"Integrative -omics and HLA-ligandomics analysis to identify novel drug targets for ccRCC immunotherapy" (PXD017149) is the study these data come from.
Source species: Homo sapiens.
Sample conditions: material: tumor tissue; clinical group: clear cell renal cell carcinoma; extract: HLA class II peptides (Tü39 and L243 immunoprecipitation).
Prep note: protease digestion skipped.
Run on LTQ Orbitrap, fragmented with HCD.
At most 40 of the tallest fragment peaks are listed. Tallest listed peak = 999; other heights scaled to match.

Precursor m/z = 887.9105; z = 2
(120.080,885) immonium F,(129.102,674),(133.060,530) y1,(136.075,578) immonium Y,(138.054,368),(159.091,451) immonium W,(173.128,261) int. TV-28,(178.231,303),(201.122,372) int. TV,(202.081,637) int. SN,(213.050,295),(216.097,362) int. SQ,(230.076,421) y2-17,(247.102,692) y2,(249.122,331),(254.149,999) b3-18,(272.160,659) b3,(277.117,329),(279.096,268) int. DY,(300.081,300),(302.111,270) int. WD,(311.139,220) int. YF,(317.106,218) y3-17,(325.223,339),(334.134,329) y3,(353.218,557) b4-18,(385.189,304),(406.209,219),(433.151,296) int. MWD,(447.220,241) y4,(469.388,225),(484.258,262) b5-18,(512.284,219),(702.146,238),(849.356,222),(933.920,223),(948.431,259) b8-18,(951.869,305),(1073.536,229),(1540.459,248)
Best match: VATVMWDYFSQLSNN
Probability: 90%
Other possibilities: -
Mass error: +1.8 ppm; Species: Homo sapiens